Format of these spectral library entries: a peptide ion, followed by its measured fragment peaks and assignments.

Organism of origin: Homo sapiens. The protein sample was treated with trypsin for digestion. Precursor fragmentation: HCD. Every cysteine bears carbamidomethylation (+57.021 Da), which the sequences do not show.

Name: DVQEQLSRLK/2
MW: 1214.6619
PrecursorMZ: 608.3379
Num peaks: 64
101.071 336 imm. Q
102.055 34 imm. E
120.081 35
129.102 81 y1-H2O
130.086 74 y1-NH3
136.076 53
147.113 153 y1
187.108 999 a2
215.103 334 b2
218.150 32
230.114 47 int(QE-CO)
232.129 65
240.099 38 int(QE-H2O)
241.083 28
249.160 37
256.129 27
258.108 158 int(QE)
260.197 47 y2
275.134 29
343.161 278 b3
368.157 30
369.141 49
372.737 34 y6++
416.297 43 y3
437.263 43 y7++
469.737 29 b8-H2O++
472.203 106 b4
478.745 29 b8++
483.281 33
483.775 62
484.266 85
489.234 40
492.285 182 y8-H2O++
492.779 412 y8-NH3++
501.290 445 y8++
503.329 266 y4
533.308 34
550.823 112 y9++
555.817 59
579.827 28
599.335 38 precursor-H2O++
599.828 161 precursor-NH3++
600.262 43 b5
600.340 71
602.313 34
616.414 275 y5
727.453 57 y6-NH3
744.473 417 y6
771.422 31
773.386 27
787.434 28
855.510 62 y7-H2O
856.496 52 y7-NH3
873.515 607 y7
956.480 75 b8
972.516 32
973.527 34
974.515 27
984.548 205 y8-NH3
985.533 69
1001.573 438 y8
1041.576 50
1069.566 55 b9
1070.582 33
ID confidence: 0.99

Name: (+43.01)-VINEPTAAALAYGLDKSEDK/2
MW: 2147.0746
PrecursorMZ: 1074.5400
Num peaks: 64
101.071 186
110.071 279
115.087 357 a1
120.081 295
129.102 475 y1-H2O
130.086 133 y1-NH3
135.122 287
136.076 315 imm. Y
138.055 322
143.081 670 b1
147.112 205 y1
168.065 131
175.118 388
204.086 232
216.097 152 int(NE-CO)
226.083 227 int(NE-H2O)
226.119 137
228.134 657 int(IN)
244.093 764 int(NE)
252.135 154 int(PTA-H2O)
256.165 570 b2
262.139 174 y2
270.145 144 int(PTA)
327.201 312 int(AAAL)
329.183 131
340.147 159
341.182 238 int(PTAA)
357.176 825 int(INE)
370.209 366 b3
390.208 248
412.220 233 int(PTAAA)
456.247 147
478.213 245 y4
499.250 517 b4
500.264 141
525.305 167 int(PTAAAL)
606.310 380 y5
721.338 230 y6
732.361 176
750.376 179 b7-H2O
768.393 139 b7
825.423 838 y16++
891.441 540 y8
946.966 250 y18++
1003.501 342 y19++
1044.526 147
1053.043 318
1054.505 534 y9
1055.493 300
1057.539 150
1065.527 149 precursor-H2O++
1066.029 409 precursor-NH3++
1069.447 142
1072.641 641
1097.501 316
1125.543 674 y10
1238.625 382 y11
1240.657 141
1309.656 431 y12
1310.678 238
1380.701 411 y13
1451.736 226 y14
1649.844 999 y16
1651.819 218
ID confidence: 0.99

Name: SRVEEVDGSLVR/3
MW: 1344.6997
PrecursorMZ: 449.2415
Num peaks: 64
120.081 136
129.102 279
130.050 59
136.076 54
143.118 91
145.032 33
145.061 33
149.024 136
149.044 35
157.133 61
171.113 34
171.149 278
173.056 35
175.119 211 y1
177.102 91
183.113 32
185.129 36
187.144 725
197.129 32
199.181 98
201.123 154
210.110 99
215.103 126
215.139 627
215.158 39
227.115 42 b2-NH3
229.119 57
235.144 49
239.161 40
243.134 166
257.161 54 y2-NH3
274.187 315 y2
279.045 36
343.014 182
345.015 180
361.027 359
363.025 651
363.188 32
387.271 333 y3
431.088 46
432.088 109
433.085 246
444.257 39 a4
472.253 246 b4
474.304 180 y4
519.288 55
531.325 614 y5
552.812 42
565.264 56
573.299 100 a5
601.294 999 b5
611.219 58
628.342 308 y6-H2O
632.372 40
633.380 98
634.313 52
646.353 608 y6
680.257 82
681.258 249
682.255 331
694.326 56
700.366 214 b6
758.379 37
877.439 137
ID confidence: 0.99

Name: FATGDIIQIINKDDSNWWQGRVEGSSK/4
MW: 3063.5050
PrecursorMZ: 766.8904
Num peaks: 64
120.082 999 imm. F
129.103 66 y1-H2O
159.093 79 imm. W
191.119 591 a2
219.114 392 b2
234.146 49 y2
242.151 105 int(IQ)
274.105 272 int(TGD)
286.141 70 int(GDI)
320.162 50 b3
355.236 77 int(IIQ)
359.196 108
378.200 91 y4
387.190 148 int(TGDI)
500.275 53
587.286 41 b6-H2O
628.336 54
725.870 107
726.120 56
740.367 44 y19+++
741.416 47
751.874 74 y13-H2O++
760.870 99 y13++
762.389 57 precursor-H2O++++
762.636 146 precursor-NH3++++
762.885 73 precursor-NH3++++ 13C
777.055 47
777.387 117
783.058 68 y20+++
818.385 67 y14++
819.434 101 y8
820.753 155 y21+++
821.086 258 y21+++ 13C
828.426 48 b8-H2O
858.448 88 y22+++
858.780 167 y22+++ 13C
875.898 120 y15++
896.792 58 y23+++
897.124 147 y23+++ 13C
915.801 154 y24+++
916.130 370 y24+++ 13C
939.949 67 y16++
940.445 89 y16++ 13C
943.812 79
947.494 91 y9
949.490 310 y25+++
949.815 775
950.793 60
953.140 71
967.489 84
973.168 87 y26+++
973.493 194
988.461 61 y17-NH3++
996.968 226 y17++
1045.002 56 y18-NH3++
1053.511 259 y18++
1101.544 60 y19-NH3++
1110.053 207 y19++
1133.578 80 y10
1165.574 140 y20-NH3++
1174.084 155 y20++
1174.585 248 y20++ 13C
1230.635 109 y21++
1231.126 180 y21++ 13C
ID confidence: 0.99